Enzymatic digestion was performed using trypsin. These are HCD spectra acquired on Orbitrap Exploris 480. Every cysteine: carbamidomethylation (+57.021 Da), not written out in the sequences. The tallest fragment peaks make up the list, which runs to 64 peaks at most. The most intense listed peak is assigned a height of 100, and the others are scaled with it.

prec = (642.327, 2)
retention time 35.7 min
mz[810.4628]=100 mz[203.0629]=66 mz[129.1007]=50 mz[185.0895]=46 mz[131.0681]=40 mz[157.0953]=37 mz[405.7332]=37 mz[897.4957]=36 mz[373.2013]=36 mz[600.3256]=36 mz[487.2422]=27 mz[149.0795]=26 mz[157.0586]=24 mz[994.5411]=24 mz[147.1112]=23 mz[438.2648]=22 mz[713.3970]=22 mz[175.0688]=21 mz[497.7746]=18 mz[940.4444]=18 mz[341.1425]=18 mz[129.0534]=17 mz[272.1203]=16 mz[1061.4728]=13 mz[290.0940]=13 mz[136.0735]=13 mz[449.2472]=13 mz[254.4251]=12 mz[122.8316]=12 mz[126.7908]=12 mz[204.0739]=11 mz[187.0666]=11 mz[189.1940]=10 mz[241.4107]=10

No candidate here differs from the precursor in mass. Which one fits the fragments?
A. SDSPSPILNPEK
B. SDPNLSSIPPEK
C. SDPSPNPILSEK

Best fit: A
Match counts for b and y ions: 12 for A, 3 for B and 4 for C.

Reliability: very high, 99%
Labelled peaks: {"y1": 147.11, "y3": 373.20, "y4": 487.24, "y5": 600.33, "y7": 810.46, "y7^2": 405.73, "y8": 897.50, "y8^2": 449.25, "y9": 994.54, "y9^2": 497.77, "b2": 203.06, "b3": 290.09, "y1-H2O": 129.10, "a2": 175.07, "internal-SP-CO": 157.10, "internal-SP": 185.09, "internal-SPS": 272.12, "internal-NPE": 341.14, "internal-PILN": 438.26}